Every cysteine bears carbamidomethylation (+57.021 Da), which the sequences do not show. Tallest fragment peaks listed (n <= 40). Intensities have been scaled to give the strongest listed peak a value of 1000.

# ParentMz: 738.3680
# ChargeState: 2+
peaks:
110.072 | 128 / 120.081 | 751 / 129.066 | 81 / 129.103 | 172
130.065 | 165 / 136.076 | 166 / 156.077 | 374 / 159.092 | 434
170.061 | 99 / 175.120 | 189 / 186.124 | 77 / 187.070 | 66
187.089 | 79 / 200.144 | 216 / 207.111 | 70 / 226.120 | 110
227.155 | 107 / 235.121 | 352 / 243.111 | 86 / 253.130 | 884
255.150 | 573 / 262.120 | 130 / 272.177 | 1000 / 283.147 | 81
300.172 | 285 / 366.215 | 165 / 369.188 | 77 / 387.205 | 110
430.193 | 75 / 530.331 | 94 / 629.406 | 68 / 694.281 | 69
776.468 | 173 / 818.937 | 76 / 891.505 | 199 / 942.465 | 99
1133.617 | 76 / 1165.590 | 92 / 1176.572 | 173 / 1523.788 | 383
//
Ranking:
  WLSFFNSEVLPH	0.99
PTMs: none; Mass error: -2.1 ppm; Bonds covered: 6 of 11; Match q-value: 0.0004; Protein: Uncharacterized protein (SMACR_02671, A0A8S9A356); Precursor neutral mass: 1474.721 Da; Cleavage: one end was not made by the enzyme
Peak assignments: 110.072 immonium H, 120.081 immonium F, 156.077 y1, 159.092 immonium W, 235.121 y2-H2O, 253.130 y2, 262.120 int. FN, 272.177 a2, 300.172 b2, 366.215 y3, 387.205 b3, 430.193 int. NSEV, 942.465 y8, 1176.572 y10

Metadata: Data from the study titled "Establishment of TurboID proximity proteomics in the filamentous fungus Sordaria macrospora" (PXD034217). The sample was obtained from Sordaria macrospora. The sample: material: mycelium; medium: Sordaria Westergaard's medium with 50 nM biotin and 40 mg/L arginine; time: 4 days growth; treatment: biotin boost 10 µM, 30 min; extract: biotin affinity purification (Strep-Tactin). Peptides were produced with trypsin as the protease. MS used: Q Exactive HF. Note that fragments of known charge are reported as if singly charged.